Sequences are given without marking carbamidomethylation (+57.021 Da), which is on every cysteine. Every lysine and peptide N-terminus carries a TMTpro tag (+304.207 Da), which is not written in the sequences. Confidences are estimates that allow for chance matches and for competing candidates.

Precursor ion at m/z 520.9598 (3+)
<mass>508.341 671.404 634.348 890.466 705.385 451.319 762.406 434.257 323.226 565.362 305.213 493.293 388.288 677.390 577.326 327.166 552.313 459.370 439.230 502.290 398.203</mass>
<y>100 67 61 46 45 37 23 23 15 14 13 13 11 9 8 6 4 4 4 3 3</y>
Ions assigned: 451.319 (y1) | 508.341 (y2) | 671.404 (y3) | 577.326 (b3) | 634.348 (b4) | 705.385 (b5) | 762.406 (b6) | 890.466 (b7) | 502.290 (b2-H2O) | 677.390 (a5) | 305.213 (whole tag)
What it could be:
- QSGGAGQYGK | almost certain, 99%
Mods: only the fixed ones; Chemical formula: C55[13C]14H111N15[15N]4O21; Precursor error: +1.5 ppm; Bonds covered: 7 of 9; Protein: Elongation factor G, mitochondrial (GFM1, Q96RP9); Residues: 542-551

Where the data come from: The biological material was derived from Homo sapiens. Experimental condition: run type: fraction series; extract: whole proteome (no phospho-enrichment); tmt channels: vehicle (DMSO) or ALK inhibitor (AL1), monoculture or coculture with fibroblasts, 4 replicates each; fraction: 15. The protease here was trypsin. The peptides were measured on Q Exactive.